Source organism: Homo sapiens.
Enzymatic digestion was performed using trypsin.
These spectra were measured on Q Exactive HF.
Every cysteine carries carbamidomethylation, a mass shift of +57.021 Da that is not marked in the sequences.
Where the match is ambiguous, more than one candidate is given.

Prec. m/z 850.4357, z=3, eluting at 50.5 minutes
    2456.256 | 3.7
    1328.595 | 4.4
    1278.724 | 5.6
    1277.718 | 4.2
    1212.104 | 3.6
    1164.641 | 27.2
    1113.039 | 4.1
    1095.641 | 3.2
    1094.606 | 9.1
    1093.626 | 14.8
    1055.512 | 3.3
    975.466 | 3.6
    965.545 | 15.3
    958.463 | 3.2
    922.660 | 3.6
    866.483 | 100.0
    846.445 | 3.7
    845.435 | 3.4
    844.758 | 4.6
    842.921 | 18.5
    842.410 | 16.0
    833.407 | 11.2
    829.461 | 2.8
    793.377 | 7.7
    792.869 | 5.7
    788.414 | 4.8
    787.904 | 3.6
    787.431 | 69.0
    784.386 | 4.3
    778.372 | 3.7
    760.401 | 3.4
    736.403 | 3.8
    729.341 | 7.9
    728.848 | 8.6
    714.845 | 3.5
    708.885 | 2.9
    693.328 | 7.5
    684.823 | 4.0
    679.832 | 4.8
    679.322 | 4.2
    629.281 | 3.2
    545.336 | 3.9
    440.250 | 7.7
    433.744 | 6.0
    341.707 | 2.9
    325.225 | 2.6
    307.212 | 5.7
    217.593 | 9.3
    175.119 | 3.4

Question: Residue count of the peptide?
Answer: Its length is 22 residues.

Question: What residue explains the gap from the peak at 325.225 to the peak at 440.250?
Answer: Taking the difference yields 115.025, in agreement with aspartate (D), residue mass 115.027.

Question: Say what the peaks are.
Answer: y1+ = 175.119; b3-H2O+ = 307.212; b3+ = 325.225; y6++ = 341.707; y8++ = 433.744; b4+ = 440.250; y5+ = 545.336; b11-NH3++ = 684.823; b11++ = 693.328; b12++ = 728.848; y14++ = 787.904; b13++ = 792.869; b13++ 13C = 793.377; b14-H2O++ = 833.407; b14++ = 842.410; precursor-NH3+++ = 844.758; y15++ = 845.435; y8+ = 866.483; b8-NH3+ = 958.463; y9+ = 965.545; b8+ = 975.466; y18++ = 1055.512; y10+ = 1093.626; y19++ = 1113.039; y11+ = 1164.641; y12+ = 1277.718; y12+ 13C = 1278.724

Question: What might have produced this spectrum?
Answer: KPVDEYKDCHLAQVPSHTVVAR
Estimated probability: 0.99